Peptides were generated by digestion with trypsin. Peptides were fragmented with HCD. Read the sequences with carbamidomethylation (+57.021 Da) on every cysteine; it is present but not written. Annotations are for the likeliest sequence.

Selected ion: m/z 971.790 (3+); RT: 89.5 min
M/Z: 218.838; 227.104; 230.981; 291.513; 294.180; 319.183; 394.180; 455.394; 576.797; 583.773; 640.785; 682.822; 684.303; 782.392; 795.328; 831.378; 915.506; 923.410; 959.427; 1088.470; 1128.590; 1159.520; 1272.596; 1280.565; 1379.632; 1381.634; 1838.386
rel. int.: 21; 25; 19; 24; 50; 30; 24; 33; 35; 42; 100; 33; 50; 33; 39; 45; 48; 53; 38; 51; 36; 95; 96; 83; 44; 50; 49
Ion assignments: 640.785 b11++, 1272.596 y10, 1159.520 y9, 1280.565 b11, 923.410 b8, 1088.470 y8, 684.303 y5, 294.180 y2, 831.378 y6, 1379.632 b12, 959.427 y7
Top candidate: ALHCPTDQLEDVYVLAEQFCTEFK, probability 0.90
Calculated monoisotopic mass: 2912.3361 Da
Explained intensity: 57%
Bonds covered: 10 of 23
Stretches of unproven order: A1-Q8, L9-D11, Y13-V14, C20-E22, F23-K24